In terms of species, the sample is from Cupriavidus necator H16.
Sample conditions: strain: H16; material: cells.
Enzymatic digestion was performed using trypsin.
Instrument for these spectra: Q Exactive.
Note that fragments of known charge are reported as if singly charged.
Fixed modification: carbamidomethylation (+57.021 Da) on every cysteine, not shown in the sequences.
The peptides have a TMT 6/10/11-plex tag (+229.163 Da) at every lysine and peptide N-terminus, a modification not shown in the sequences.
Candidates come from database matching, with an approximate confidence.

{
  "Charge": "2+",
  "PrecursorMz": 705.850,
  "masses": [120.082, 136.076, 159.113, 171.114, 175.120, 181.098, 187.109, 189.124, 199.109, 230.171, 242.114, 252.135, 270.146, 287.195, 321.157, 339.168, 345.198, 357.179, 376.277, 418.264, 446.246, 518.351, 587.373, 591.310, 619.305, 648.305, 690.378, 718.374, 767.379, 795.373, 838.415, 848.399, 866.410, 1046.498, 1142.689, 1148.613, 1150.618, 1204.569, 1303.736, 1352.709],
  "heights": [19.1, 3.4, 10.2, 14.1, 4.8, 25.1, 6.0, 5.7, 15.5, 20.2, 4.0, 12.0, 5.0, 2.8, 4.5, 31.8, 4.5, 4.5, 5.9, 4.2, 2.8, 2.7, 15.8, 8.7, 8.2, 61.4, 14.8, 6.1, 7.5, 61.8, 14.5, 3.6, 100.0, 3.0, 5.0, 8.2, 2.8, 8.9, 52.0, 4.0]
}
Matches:
1) DTSDFAPTASVA, probability 99%
PTMs: only the fixed ones
Formula: C58[13C]4H96N13[15N]O23
Measured neutral mass: 1409.685 Da
Assigned peaks:
120.082: Imm-F
159.113: int SV-CO
171.114: y(2)-H2O
181.098: int PT-H2O
187.109: int SV
189.124: y(2)
199.109: int PT
230.171: whole tag
252.135: int APT-H2O
270.146: int APT
345.198: b(1)
357.179: int PTAS
446.246: b(2)
648.305: b(4)
767.379: a(5)
795.373: b(5)
838.415: a(6)
848.399: b(6)-H2O
866.410: b(6)
1046.498: b(8)-H2O
1204.569: b(10)-H2O